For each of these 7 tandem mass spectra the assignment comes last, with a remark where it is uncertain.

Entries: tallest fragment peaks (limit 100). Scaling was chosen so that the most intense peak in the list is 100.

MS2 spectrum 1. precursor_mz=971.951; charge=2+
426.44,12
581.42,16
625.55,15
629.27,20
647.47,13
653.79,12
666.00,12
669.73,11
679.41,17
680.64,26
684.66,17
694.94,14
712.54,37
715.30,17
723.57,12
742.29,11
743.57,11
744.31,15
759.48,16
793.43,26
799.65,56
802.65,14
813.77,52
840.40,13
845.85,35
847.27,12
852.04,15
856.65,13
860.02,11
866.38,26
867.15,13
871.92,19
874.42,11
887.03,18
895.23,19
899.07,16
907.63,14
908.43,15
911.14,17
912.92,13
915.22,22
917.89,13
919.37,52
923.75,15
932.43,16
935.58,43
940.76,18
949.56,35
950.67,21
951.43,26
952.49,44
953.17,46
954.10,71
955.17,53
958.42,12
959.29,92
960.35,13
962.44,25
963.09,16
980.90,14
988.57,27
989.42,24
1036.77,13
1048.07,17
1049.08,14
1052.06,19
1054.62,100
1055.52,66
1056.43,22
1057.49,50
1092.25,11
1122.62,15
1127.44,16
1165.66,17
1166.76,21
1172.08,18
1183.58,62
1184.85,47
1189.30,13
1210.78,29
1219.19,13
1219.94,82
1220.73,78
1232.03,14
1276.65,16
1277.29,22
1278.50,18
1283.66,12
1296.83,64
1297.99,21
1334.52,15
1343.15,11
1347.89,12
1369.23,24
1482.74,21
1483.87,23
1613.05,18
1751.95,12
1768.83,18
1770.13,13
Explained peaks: 625.55 [y5]; 629.27 [b6-H2O]; 712.54 [y6]; 742.29 [b7-H2O or y14++]; 799.65 [y7]; 915.22 [y17++]; 958.42 [b9-H2O]; 963.09 [p-H2O++]; 1054.62 [y10]; 1055.52 [y10 13C]; 1165.66 [y11-H2O]; 1183.58 [y11]; 1296.83 [y12]; 1297.99 [y12 13C]; 1482.74 [y14]; 1483.87 [y14 13C]; 1751.95 [b17-NH3]; 1768.83 [b17]
Top candidate: NGC[+57.0215]EGEIESPASSTHVLR
Confidence: high, 99%
Monoisotopic mass: 1941.8851 Da; Intensity explained: 24%; Stretches of unproven order: G2-E4, G5-E6, S9-A11, T14-L17

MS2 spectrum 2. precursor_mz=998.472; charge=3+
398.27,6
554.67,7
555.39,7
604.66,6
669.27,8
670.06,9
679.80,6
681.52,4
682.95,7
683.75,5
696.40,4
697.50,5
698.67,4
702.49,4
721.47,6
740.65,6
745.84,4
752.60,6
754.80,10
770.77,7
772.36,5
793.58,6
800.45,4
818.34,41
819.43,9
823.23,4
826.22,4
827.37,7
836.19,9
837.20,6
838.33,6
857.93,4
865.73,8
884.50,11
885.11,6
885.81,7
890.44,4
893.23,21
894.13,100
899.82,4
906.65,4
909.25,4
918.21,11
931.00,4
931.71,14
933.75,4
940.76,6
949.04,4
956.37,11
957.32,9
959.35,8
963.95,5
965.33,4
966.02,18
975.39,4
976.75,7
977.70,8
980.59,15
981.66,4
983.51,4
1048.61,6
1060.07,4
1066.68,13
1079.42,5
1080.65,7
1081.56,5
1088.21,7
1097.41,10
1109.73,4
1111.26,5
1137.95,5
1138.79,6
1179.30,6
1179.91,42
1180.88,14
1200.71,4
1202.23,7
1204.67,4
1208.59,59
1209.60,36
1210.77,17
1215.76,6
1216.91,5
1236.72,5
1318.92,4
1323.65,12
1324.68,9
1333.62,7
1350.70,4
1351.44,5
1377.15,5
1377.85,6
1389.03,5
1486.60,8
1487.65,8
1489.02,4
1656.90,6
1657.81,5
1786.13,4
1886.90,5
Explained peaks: nothing assigned
Top candidate: no reliable match

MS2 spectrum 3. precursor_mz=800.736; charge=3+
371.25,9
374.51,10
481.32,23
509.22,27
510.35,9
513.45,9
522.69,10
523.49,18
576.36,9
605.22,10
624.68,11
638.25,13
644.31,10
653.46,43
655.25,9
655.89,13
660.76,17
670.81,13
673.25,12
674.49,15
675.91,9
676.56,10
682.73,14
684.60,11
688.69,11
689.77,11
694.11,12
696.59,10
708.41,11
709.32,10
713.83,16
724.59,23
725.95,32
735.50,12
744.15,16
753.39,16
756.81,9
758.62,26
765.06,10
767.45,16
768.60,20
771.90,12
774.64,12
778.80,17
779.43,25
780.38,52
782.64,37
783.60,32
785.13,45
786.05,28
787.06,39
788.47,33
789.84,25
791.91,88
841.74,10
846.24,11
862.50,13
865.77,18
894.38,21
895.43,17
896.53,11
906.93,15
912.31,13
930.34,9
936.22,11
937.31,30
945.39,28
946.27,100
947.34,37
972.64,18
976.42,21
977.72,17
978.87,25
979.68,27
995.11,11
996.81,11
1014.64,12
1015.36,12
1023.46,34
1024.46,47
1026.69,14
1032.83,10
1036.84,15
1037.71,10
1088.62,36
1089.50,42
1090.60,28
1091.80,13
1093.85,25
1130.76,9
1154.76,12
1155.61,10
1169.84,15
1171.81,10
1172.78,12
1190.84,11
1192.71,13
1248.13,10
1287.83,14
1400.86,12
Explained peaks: 509.22 [y4]; 510.35 [y4 13C]; 576.36 [y9++ or b10-H3PO4++]; 655.25 [b5]; 675.91 [b11++]; 791.91 [b13-H2O++]; 946.27 [b15++]; 1014.64 [b17-H3PO4++]
Top candidate: [+42.0106]-EQIIELDKT[+79.9663]GTHLKYFSQK
Confidence: low, 50%
Also possible: [+42.0106]-EQIIELDKTGTHLKYFS[+79.9663]QK - very low, 20%; EQIIELDK[+42.0106]T[+79.9663]GTHLKYFSQK - very low, 15%; [+42.0106]-EQIIELDKTGT[+79.9663]HLKYFSQK - very low, 15%
The peaks do not settle the modification site.

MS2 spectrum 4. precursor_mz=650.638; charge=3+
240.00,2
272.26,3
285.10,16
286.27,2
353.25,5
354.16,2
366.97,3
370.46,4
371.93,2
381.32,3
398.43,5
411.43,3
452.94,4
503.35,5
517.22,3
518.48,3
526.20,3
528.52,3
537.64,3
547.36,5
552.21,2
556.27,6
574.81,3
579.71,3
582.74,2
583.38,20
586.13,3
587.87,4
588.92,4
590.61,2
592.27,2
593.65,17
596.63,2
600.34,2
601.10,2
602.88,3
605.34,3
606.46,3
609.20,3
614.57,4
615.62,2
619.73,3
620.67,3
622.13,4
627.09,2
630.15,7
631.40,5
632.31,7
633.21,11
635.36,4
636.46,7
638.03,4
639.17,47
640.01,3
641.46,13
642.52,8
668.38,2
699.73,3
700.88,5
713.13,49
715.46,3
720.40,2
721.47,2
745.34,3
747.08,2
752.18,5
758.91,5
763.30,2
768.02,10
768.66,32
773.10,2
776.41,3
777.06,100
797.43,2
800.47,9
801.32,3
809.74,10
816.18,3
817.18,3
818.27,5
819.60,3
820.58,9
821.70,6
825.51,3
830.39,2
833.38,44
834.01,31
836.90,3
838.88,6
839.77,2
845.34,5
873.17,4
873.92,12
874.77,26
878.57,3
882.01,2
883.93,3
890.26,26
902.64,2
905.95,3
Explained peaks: nothing assigned
Top candidate: unassigned

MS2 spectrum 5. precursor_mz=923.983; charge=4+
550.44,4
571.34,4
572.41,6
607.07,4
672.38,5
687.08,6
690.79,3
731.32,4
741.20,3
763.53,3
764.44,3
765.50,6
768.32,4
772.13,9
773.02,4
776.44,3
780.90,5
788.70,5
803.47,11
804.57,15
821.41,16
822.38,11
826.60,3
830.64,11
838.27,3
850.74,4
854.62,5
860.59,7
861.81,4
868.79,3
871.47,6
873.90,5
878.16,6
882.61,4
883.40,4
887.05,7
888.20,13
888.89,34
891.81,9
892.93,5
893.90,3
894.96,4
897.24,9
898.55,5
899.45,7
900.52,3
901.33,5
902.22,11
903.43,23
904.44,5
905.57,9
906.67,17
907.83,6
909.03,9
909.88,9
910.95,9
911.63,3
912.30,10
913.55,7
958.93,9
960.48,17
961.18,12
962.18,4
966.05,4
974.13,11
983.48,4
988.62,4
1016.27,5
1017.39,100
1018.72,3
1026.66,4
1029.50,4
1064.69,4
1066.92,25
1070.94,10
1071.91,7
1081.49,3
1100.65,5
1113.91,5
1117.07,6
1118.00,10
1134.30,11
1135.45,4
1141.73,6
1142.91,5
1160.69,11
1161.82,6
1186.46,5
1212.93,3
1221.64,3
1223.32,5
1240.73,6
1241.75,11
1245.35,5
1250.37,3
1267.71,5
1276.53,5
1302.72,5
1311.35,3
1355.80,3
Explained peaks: nothing assigned
Top candidate: unassigned

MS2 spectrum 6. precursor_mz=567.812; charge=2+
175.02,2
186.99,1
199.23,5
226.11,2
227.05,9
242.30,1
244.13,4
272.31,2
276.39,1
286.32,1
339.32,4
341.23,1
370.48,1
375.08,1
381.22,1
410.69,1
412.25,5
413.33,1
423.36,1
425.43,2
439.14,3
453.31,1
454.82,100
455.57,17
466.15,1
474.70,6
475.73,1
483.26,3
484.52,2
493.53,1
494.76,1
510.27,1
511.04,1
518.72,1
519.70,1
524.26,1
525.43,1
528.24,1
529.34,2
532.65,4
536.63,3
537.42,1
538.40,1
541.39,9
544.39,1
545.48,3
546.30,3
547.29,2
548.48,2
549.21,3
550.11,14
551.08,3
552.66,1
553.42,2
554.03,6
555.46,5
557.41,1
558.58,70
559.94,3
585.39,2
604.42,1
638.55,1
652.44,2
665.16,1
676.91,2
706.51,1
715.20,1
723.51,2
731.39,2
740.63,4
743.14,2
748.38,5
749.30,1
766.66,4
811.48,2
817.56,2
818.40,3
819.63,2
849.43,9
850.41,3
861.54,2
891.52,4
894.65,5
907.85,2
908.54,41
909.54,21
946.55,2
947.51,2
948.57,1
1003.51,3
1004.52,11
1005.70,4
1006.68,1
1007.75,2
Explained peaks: 199.23 [a2]; 227.05 [b2]; 244.13 [y2]; 412.25 [y4]; 413.33 [y4 13C]; 454.82 [y9++]; 483.26 [y5]; 558.58 [p-H2O++]; 908.54 [y9]; 909.54 [y9 13C]
Top candidate: PEPAK[+42.0106]SAPAPK
Confidence: high, 99%
Monoisotopic mass: 1133.6081 Da; Intensity explained: 53%; Stretches of unproven order: P1-E2, P3-S6, P8-A9, P10-K11

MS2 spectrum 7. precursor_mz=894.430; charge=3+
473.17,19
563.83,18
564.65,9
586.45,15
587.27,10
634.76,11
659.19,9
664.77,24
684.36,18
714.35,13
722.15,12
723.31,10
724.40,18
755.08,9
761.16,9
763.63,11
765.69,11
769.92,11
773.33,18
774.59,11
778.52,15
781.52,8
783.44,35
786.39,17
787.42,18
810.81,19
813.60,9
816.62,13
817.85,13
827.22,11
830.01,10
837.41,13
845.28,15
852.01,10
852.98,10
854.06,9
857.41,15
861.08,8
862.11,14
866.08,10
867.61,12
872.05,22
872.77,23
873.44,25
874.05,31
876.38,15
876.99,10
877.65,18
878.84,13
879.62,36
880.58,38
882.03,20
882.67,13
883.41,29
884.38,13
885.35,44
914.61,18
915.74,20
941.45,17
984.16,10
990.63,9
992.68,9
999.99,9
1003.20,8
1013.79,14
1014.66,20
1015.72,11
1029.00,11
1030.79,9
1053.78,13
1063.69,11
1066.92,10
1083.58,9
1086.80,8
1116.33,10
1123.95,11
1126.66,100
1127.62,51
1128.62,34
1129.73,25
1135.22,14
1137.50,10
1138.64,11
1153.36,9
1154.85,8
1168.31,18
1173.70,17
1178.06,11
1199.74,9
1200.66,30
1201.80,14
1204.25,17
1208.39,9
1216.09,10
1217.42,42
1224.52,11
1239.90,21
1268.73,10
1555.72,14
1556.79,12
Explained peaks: 684.36 [y6]; 714.35 [b12++]; 778.52 [b13++]; 783.44 [y7]; 882.67 [y8]; 1030.79 [y17++]; 1126.66 [y10]; 1127.62 [y10 13C]; 1173.70 [y20++]; 1239.90 [b21++]; 1555.72 [b13]; 1556.79 [b13 13C]
Top candidate: YATTGKC[+57.0215]ELENC[+57.0215]QPFVVETLHGK
Confidence: high, 99%
Monoisotopic mass: 2680.2625 Da; Intensity explained: 19%; Stretches of unproven order: Y1-T3, T4-K6, C7-C12, P14-F15, E18-H21, G22-K23

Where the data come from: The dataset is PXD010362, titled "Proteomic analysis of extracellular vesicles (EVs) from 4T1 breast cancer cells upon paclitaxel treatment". Sample species: Mus musculus. For these measurements the instrument was LTQ Orbitrap Elite. Fragment tolerance: 0.5 m/z.